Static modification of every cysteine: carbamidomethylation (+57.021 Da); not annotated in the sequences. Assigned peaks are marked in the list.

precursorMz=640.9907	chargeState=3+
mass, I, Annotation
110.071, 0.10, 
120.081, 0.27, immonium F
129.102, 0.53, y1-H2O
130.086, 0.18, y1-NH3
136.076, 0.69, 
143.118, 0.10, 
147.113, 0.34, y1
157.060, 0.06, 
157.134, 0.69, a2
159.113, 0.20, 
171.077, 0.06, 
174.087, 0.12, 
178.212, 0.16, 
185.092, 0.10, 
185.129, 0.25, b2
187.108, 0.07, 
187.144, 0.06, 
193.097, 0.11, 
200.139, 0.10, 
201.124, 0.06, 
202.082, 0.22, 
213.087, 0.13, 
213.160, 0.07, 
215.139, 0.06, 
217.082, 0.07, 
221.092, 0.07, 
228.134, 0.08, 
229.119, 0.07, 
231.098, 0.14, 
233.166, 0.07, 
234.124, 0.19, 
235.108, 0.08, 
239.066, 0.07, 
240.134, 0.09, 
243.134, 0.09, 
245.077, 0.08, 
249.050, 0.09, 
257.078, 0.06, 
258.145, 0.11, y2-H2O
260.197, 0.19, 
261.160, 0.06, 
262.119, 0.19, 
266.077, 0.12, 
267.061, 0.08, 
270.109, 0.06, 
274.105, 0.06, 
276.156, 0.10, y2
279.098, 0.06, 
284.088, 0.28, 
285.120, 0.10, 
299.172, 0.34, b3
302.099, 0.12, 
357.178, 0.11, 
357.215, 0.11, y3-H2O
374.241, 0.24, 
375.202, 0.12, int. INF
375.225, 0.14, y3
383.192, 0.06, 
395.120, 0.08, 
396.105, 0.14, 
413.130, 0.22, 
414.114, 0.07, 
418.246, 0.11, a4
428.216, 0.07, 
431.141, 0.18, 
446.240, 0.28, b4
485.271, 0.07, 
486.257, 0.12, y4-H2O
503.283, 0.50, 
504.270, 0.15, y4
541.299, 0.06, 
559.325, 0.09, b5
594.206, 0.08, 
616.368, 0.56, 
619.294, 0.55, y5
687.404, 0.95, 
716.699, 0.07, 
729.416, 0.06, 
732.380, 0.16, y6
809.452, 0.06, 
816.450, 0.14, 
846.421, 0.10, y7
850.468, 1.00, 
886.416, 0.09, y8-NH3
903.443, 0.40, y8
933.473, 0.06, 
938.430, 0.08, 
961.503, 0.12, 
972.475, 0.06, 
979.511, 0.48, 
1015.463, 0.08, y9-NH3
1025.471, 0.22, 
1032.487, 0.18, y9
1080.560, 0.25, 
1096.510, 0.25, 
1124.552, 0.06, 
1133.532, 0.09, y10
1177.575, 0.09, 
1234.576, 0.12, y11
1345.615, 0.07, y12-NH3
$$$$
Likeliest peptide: AINFIQTTEGNLN[Deamidated]EVEK (prob. 99%)
Mods: deamidation on N13
Elemental formula: C83H133N21O31
Theoretical neutral mass: 1919.9476 Da
Error: +1.4 ppm
Backbone bonds with an ion: 15 of 16
Observed mass: 1919.950 Da

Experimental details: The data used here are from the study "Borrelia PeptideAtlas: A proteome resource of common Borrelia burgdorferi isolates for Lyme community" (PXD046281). This sample is of Borreliella burgdorferi origin. Recorded for this sample: run type: fraction series; strain: B31-5A4; extract: total proteome, high pH reversed-phase fractionation; fraction: fraction 9.